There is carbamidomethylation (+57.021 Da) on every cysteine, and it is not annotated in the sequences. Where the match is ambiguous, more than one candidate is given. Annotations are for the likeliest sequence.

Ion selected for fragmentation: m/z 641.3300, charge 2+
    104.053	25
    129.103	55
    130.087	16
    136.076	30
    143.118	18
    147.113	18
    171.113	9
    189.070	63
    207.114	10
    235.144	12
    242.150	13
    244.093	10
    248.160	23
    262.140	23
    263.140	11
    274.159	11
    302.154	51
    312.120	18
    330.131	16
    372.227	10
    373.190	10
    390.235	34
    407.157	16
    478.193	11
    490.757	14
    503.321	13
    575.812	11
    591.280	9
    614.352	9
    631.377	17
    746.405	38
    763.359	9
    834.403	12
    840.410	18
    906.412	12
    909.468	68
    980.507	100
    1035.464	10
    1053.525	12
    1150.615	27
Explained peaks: 147.113 (y1+ +K), 262.140 (y2+ +D), 390.235 (y3+ +K), 503.321 (y4+ +I), 631.377 (y5+ +Q), 746.405 (y6+ +D), 909.468 (y7+ +Y), 980.507 (y8+ +A), 490.757 (y8++), 1150.615 (y10+ +GI), 575.812 (y10++), 189.070 (b2+ +MG), 302.154 (b3+ +I), 373.190 (b4+ +A), 129.103 (y1-H2O+), 130.087 (y1-NH3+), 372.227 (y3-H2O+), 614.352 (y5-NH3+), 274.159 (a3+), 143.118 (GI-CO internal), 171.113 (GI internal), 242.150 (QI internal), 244.093 (DQ internal), 407.157 (YDQ internal), 478.193 (AYDQ internal), 104.053 (imm(M)), 136.076 (imm(Y))
Interpretation: MGIAYDQIKDK (very high, 99%)
Mods: none | Molecular formula: C56H92N14O18S | Calculated mass: 1280.6435 Da | Intensity explained: 81% | Backbone bonds with an ion: 10 of 10 | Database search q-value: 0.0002 | Source protein: (R)-2-hydroxy-4-methylpentanoate CoA-transferase (hadA, Q5U921) | Measured neutral mass: 1280.645 Da

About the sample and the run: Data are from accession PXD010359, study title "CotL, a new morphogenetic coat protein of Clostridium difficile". The sample under study is from Clostridioides difficile 630. Protein cleavage by trypsin. How were the spectra acquired? On Q Exactive HF, using HCD.